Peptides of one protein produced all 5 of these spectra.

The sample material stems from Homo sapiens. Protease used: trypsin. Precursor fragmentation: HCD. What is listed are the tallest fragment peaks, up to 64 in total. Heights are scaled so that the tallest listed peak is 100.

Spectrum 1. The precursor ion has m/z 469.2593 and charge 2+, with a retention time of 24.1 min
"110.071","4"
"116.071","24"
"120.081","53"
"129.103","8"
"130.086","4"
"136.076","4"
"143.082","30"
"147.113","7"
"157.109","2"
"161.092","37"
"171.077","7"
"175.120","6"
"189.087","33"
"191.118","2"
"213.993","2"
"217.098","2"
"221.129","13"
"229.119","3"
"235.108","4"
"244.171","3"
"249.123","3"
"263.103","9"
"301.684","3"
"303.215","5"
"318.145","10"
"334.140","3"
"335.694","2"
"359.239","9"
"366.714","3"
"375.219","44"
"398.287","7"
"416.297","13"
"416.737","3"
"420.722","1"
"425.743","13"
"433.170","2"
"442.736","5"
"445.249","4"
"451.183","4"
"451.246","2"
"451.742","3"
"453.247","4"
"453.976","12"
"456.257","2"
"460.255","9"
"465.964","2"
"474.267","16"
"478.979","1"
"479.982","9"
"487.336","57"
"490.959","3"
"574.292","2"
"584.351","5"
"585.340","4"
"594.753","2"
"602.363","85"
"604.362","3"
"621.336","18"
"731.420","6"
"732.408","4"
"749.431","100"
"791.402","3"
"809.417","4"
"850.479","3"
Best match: STFDALRK (prob. 99%)
Peak annotations:
120.08	imm F
129.10	y(1)-H2O
130.09	y(1)-NH3
147.11	y(1)
161.09	a(2)
171.08	b(2)-H2O
189.09	b(2)
221.13	internal TF-CO
235.11	internal FD-CO
244.17	y(4)(2+)
249.12	internal TF
263.10	internal FD
301.68	y(5)(2+)
303.22	y(2)
318.15	b(3)-H2O
334.14	internal FDA
375.22	y(6)(2+)
398.29	y(3)-H2O
416.30	y(3)
416.74	y(7)-H2O(2+)
425.74	y(7)(2+)
433.17	b(4)-H2O
451.18	b(4)
456.26	internal DALR
460.26	precursor-H2O(2+)
487.34	y(4)
584.35	y(5)-H2O
585.34	y(5)-NH3
602.36	y(5)
731.42	y(6)-H2O
732.41	y(6)-NH3
749.43	y(6)
791.40	b(7)
850.48	y(7)

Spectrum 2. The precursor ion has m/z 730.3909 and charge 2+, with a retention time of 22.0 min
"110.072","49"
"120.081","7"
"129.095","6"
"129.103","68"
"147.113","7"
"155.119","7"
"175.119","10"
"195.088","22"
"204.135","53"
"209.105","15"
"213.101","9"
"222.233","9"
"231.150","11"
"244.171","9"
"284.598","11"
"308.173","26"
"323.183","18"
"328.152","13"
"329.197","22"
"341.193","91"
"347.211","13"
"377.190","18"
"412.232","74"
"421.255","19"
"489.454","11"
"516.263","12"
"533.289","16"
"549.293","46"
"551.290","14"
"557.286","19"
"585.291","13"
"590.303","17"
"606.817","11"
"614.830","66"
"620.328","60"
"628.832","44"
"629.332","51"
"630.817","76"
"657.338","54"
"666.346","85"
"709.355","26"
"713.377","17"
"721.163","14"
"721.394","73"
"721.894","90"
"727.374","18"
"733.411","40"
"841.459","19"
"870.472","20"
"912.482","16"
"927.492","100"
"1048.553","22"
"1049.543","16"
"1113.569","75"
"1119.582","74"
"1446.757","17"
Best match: KAFWGHLAHAHGK (prob. 99%)
Peak annotations:
110.07	imm H
120.08	imm F
129.10	y(1)-H2O
147.11	y(1)
195.09	internal GH
204.14	y(2)
209.11	internal AH
308.17	internal GHL
323.18	y(3)-H2O
329.20	b(3)-H2O
341.19	y(3)
347.21	b(3)
412.23	y(4)
516.26	b(4)-NH3
533.29	b(4)
549.29	y(5)
551.29	b(10)-H2O(2+)
557.29	y(10)(2+)
590.30	b(5)
620.33	y(6)
628.83	b(11)(2+)
629.33	b(11)(2+) 13C
630.82	y(11)(2+)
657.34	b(12)(2+)
666.35	y(12)(2+)
709.36	b(6)-H2O
721.39	precursor-H2O(2+)
721.89	precursor-H2O(2+) 13C
727.37	b(6)
733.41	y(7)
870.47	y(8)
927.49	y(9)
1048.55	b(9)
1113.57	y(10)
1119.58	b(10)

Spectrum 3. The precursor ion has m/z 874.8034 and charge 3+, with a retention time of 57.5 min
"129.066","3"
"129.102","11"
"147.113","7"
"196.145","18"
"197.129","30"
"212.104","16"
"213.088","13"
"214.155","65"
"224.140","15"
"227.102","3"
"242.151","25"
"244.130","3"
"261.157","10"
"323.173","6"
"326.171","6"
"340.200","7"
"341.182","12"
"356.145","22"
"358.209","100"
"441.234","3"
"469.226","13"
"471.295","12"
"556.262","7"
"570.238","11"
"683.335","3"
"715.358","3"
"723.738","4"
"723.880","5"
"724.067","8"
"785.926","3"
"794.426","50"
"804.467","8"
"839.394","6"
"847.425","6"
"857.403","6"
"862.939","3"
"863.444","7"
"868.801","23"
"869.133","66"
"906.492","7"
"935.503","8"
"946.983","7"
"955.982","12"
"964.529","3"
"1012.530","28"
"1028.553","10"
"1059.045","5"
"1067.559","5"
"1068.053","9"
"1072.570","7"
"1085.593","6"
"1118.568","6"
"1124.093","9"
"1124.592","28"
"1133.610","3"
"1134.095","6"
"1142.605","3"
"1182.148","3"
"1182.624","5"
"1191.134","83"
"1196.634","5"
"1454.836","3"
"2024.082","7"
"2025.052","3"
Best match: QLPDLEDLKKQELHMFSVIPNK (prob. 99%)
Peak annotations:
129.10	y(1)-H2O
147.11	y(1)
212.10	internal PN
213.09	internal PD
214.16	a(2)
224.14	b(2)-H2O
242.15	b(2)
244.13	y(2)-NH3
261.16	y(2)
326.17	internal LPD
340.20	y(3)-H2O
341.18	y(3)-NH3
358.21	y(3)
471.30	y(4)
570.24	internal PDLED
785.93	y(13)(2+)
794.43	y(20)(3+)
804.47	y(7)
868.80	precursor-H2O(3+)
869.13	precursor-NH3(3+)
935.50	y(8)
1028.55	y(17)(2+)
1067.56	b(18)-H2O(2+)
1068.05	b(18)-NH3(2+)
1072.57	y(9)
1124.09	b(19)-H2O(2+)
1124.59	b(19)-NH3(2+)
1133.61	y(19)-H2O(2+)
1134.10	y(19)-NH3(2+)
1142.61	y(19)(2+)
1182.62	y(20)-NH3(2+)
1191.13	y(20)(2+)

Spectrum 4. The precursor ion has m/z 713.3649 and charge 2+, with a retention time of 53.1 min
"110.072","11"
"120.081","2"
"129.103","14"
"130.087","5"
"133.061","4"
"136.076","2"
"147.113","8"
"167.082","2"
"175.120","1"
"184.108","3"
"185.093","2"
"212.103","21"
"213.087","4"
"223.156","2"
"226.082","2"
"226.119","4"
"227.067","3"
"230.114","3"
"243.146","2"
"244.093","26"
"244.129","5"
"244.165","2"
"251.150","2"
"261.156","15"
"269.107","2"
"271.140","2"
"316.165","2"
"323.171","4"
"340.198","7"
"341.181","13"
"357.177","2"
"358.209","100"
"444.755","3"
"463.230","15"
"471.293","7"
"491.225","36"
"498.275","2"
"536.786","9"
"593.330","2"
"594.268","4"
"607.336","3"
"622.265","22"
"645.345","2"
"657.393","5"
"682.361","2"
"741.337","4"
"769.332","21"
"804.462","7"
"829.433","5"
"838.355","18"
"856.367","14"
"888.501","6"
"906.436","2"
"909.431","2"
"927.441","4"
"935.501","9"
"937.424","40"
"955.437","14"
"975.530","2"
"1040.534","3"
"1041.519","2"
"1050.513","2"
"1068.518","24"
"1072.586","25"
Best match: [-17.0265]-QELHMFSVIPNK (prob. 99%)
Peak annotations:
110.07	imm H
120.08	imm F
129.10	y(1)-H2O
130.09	y(1)-NH3
147.11	y(1)
184.11	internal PN-CO
212.10	internal PN
213.09	a(2)
223.16	internal LH-CO
243.15	y(2)-H2O
244.13	y(2)-NH3
251.15	internal LH
261.16	y(2)
269.11	internal HM
340.20	y(3)-H2O
341.18	y(3)-NH3
358.21	y(3)
463.23	a(4)
471.29	y(4)
491.23	b(4)
536.79	y(9)(2+)
593.33	y(10)(2+)
594.27	a(5)
622.27	b(5)
657.39	y(6)
741.34	a(6)
769.33	b(6)
804.46	y(7)
838.36	b(7)-H2O
856.37	b(7)
927.44	a(8)
935.50	y(8)
937.42	b(8)-H2O
955.44	b(8)
1050.51	b(9)-H2O
1068.52	b(9)

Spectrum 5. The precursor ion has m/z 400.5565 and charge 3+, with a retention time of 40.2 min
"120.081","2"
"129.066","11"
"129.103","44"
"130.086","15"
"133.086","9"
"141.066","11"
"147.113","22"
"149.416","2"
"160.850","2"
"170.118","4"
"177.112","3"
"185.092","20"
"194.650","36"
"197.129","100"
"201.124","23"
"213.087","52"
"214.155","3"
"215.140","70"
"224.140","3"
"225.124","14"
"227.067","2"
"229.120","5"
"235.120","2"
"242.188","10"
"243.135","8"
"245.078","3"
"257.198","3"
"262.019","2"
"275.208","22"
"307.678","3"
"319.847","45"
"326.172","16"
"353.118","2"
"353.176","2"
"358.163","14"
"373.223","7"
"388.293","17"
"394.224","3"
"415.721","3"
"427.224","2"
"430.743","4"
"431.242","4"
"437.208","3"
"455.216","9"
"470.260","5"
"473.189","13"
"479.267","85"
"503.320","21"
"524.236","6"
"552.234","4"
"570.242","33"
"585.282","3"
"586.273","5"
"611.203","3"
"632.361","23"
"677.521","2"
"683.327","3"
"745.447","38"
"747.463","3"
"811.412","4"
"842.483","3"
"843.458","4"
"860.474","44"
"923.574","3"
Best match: Q[+0.9840]LPDLEDLKK (prob. 99%)
Peak annotations:
129.10	y(1)-H2O
130.09	y(1)-NH3
147.11	y(1)
185.09	internal PD-CO
194.65	y(3)(2+)
201.12	internal DL-CO
213.09	internal PD
215.14	a(2)
225.12	b(2)-H2O
227.07	internal ED-H2O
229.12	internal DL
242.19	internal LK
243.14	b(2)
245.08	internal ED
257.20	y(2)-H2O
275.21	y(2)
307.68	y(5)-H2O(2+)
319.85	y(8)(3+)
326.17	internal LPD
358.16	internal DLE
373.22	y(6)(2+)
388.29	y(3)
430.74	y(7)(2+)
431.24	y(7)(2+) 13C
437.21	b(4)-H2O
455.22	b(4)
470.26	y(8)-H2O(2+)
473.19	internal DLED
479.27	y(8)(2+)
503.32	y(4)
570.24	internal PDLED
632.36	y(5)
683.33	internal PDLEDL
745.45	y(6)
860.47	y(7)

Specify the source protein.
Carbohydrate sulfotransferase 15 (CHST15, Q7LFX5).

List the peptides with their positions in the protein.
QLPDLEDLKK (169-178), QLPDLEDLKKQELHMFSVIPNK (169-190), QELHMFSVIPNK (179-190), STFDALRK (227-234), KAFWGHLAHAHGK (234-246).

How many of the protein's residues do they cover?
Sequence coverage: 42/561 residues, 7%.